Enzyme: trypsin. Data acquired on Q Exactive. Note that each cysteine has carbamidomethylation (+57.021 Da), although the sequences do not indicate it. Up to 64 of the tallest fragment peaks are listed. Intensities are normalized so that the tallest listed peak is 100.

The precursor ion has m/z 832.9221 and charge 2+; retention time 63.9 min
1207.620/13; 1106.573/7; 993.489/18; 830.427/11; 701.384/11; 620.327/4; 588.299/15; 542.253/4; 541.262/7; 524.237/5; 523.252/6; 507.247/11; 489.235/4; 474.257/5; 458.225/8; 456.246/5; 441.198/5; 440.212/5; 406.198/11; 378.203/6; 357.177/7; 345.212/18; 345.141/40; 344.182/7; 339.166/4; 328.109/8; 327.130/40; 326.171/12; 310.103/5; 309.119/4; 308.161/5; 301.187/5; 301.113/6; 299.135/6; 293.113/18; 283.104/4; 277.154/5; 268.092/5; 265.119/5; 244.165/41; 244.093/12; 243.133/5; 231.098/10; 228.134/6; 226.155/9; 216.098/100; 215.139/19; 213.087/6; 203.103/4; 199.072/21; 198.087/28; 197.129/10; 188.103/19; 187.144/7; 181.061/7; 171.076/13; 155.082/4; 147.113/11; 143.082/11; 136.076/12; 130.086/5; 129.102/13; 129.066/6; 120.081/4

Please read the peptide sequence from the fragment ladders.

The uncharged mass of the precursor at m/z 832.9221 (2+) is 1663.830 Da.

y-ion series, C-terminus onward, starting at 19.018 (water plus a proton):
y1 147.113: +128.095 = K
y2 244.165: +97.052 = P
y3 345.212: +101.047 = T
y4 474.257: +129.045 = E
y5 588.299: +114.042 = N
y6 701.384: +113.085 = L/I
y7 830.427: +129.043 = E
y8 993.489: +163.062 = Y
y9 1106.573: +113.084 = L/I
y10 1207.620: +101.047 = T
Delta (MH+ - last y): 457.22 = an open gap

Here is the b series, read from the N-terminus and starting from a proton (1.007):
b2 216.098: +215.091 = a gap that could be N + T, or Q + S
b3 345.141: +129.043 = E
b4 458.225: +113.084 = L/I

What the steps support is <215.091>ELTLYELNETPK; they leave the rest open. Mass does not tell L from I, so L stands for either.

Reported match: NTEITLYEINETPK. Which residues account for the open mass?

NT weighs 215.091, for the gap of 215.091.
Calculated mass 1663.830 Da; observed 1663.830 Da.

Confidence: almost certain, 99%
What each peak is: 129.102 is y1-H2O, 130.086 is y1-NH3, 136.076 is Y immonium, 147.113 is y1, 187.144 is int IT-CO, 188.103 is a2, 197.129 is int IT-H2O, 198.087 is b2-H2O, 199.072 is b2-NH3, 203.103 is int TE-CO, 213.087 is int TE-H2O, 215.139 is int IT, 216.098 is b2, 226.155 is y2-H2O, 228.134 is int IN, 231.098 is int TE, 243.133 is int EI, 244.093 is int NE, 244.165 is y2, 265.119 is int YE-CO, 277.154 is int LY, 293.113 is int YE, 326.171 is int TEI-H2O, 327.130 is b3-H2O, 339.166 is int EIN-H2O, 344.182 is int TEI, 345.141 is b3, 345.212 is y3, 357.177 is int EIN, 378.203 is int TLY, 406.198 is int LYE, 440.212 is b4-H2O, 441.198 is b4-NH3, 456.246 is y4-H2O, 458.225 is b4, 474.257 is y4, 507.247 is int TLYE, 541.262 is b5-H2O, 588.299 is y5, 701.384 is y6, 830.427 is y7, 993.489 is y8, 1106.573 is y9, 1207.620 is y10